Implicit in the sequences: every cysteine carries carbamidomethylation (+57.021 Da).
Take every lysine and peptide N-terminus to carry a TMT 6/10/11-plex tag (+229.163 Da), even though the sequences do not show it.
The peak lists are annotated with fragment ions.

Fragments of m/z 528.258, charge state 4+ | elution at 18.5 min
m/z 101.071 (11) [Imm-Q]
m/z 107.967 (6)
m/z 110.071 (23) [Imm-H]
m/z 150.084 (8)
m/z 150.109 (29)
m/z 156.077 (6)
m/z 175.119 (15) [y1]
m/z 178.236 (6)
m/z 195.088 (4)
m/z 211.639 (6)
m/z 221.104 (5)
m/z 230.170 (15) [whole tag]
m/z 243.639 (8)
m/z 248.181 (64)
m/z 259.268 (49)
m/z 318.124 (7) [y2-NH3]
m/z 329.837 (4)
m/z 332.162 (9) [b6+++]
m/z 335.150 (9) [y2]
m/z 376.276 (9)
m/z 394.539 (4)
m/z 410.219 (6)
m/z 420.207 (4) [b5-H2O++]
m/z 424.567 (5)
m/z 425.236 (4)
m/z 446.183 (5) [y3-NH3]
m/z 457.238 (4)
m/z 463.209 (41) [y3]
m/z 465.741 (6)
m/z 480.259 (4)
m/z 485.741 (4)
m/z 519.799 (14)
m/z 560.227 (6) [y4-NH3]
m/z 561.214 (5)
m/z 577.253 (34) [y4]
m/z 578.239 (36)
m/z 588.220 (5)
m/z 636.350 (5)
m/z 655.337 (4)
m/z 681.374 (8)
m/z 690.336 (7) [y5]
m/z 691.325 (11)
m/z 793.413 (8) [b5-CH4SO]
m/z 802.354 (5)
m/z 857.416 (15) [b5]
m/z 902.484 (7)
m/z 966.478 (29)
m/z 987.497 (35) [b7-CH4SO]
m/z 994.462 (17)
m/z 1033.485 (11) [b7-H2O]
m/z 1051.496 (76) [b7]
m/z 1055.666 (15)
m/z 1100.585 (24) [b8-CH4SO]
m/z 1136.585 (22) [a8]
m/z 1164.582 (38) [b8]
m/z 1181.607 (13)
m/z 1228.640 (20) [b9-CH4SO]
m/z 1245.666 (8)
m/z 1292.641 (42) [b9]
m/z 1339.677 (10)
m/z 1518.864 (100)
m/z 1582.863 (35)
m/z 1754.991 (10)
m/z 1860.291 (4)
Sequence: M[Oxidation]HNTQHGLQQLNQCR [0.90]
Chemical formula: C82[13C]4H141N30[15N]O27S2
Calculated monoisotopic mass: 2109.0159 Da
Intensity explained: 45%
Cleavages seen: 10 of 14
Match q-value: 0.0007
Organism: Bacillus subtilis
Neutral mass: 2109.003 Da
Order taken from the database: M1-Q5

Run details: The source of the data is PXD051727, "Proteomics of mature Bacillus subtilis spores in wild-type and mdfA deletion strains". Organism of origin: Bacillus subtilis PY79. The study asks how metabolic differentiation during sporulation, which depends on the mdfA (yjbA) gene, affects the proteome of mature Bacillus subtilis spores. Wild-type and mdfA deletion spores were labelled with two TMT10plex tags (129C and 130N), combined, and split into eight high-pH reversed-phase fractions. Spores lysed in 8 M urea, reduced with TCEP, alkylated with chloroacetamide, digested with LysC and trypsin, C18 desalted, TMT10plex labelled, high-pH reversed-phase fractionated into 8 fractions; nano-UPLC C18 with Orbitrap Fusion Lumos HCD data-dependent acquisition. Proteins were proteolysed with trypsin.